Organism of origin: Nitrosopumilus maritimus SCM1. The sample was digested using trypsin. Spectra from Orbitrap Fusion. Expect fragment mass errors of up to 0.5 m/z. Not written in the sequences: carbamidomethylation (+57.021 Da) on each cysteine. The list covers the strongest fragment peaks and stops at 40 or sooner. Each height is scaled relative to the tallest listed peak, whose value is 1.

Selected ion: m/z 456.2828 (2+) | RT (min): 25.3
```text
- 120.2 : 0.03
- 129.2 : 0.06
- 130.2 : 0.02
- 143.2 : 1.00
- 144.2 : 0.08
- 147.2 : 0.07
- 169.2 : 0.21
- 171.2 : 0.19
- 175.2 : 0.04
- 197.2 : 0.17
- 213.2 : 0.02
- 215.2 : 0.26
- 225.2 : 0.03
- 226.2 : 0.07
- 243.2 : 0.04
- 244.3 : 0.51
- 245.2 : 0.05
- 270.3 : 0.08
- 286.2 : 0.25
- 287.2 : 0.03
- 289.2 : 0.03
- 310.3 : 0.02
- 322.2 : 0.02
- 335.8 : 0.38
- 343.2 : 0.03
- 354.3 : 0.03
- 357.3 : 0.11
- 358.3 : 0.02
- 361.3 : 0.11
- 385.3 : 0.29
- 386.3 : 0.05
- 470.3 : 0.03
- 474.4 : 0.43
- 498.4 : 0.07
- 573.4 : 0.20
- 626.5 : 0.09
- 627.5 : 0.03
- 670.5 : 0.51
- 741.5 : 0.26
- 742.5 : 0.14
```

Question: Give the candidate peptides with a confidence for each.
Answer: GIDGIVIPK
Conf.: 99%
Could also be: none found

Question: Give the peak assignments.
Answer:
y(1)-H2O+ 129.2
a(2)+ 143.2
y(1)+ 147.2
b(2)+ 171.2
y(2)-H2O+ 226.2
y(2)+ 244.3
b(3)+ 286.2
b(4)+ 343.2
y(3)+ 357.3
y(3)+ 13C 358.3
y(6)+ 626.5
y(6)+ 13C 627.5
y(7)+ 741.5
y(7)+ 13C 742.5

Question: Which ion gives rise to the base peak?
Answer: At m/z 143.2: a(2)+, corresponding to the first 2 residues (GI), charge 1+, minus CO.